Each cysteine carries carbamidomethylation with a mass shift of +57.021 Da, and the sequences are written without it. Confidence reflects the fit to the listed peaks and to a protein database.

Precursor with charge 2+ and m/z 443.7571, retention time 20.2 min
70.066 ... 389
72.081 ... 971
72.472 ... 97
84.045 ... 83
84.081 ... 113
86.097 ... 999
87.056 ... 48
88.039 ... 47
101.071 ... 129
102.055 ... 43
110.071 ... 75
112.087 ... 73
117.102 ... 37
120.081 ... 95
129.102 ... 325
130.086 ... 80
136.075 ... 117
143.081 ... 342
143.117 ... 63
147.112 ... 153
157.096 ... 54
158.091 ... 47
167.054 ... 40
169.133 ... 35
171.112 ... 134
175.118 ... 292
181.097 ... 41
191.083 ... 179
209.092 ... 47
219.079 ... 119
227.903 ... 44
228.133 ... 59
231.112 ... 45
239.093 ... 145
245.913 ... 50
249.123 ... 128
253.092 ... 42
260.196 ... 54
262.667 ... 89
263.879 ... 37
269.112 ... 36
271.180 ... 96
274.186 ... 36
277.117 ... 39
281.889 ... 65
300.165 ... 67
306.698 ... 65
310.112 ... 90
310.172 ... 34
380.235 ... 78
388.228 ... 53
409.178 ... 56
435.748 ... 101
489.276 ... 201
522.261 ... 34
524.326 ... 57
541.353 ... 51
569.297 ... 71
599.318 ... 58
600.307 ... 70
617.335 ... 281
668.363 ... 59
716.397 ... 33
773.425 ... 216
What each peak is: 86.10 imm. L/I, 72.08 imm. V, 129.10 GV-CO internal, 175.12 y1, 617.34 y5, 773.43 y7, 489.28 y4, 171.11 b2, 101.07 imm. Q, 84.05 imm. Q-NH3, 112.09 imm. R-NH3, 600.31 y5-NH3, 300.17 y5-H2O 2+, 143.12 a2, 228.13 VQ internal, 599.32 y5-H2O, 157.10 GV internal, 388.23 y3, 87.06 imm. N, 158.09 y1-NH3, 274.19 y2, 716.40 y6
Putative peptide: LGVQTNVR
Reliability: almost certain, 99%
Alternative assignments: none
Modifications: none
Calculated monoisotopic mass: 885.5032 Da
Precursor error: -4.0 ppm
Share of listed intensity explained: 54%
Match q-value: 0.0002
Source protein: Putative Enoyl-CoA hydratase (NITMOv2_0051, A0A0K2G6E1)
Position in protein: 230-237

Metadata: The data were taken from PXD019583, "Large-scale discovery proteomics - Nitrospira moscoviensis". The origin of the sample is Nitrospira moscoviensis. Sample conditions: run type: fraction series; strain: M-1; genome: NZ_CP011801.1; material: cells; medium: NOB mineral salts medium with nitrite; setting: membrane bioreactor, steady state; extract: soluble protein fraction, high pH reversed-phase fractionated; fraction: high pH fraction 3. The proteins had been digested by trypsin. Data were collected on Q Exactive.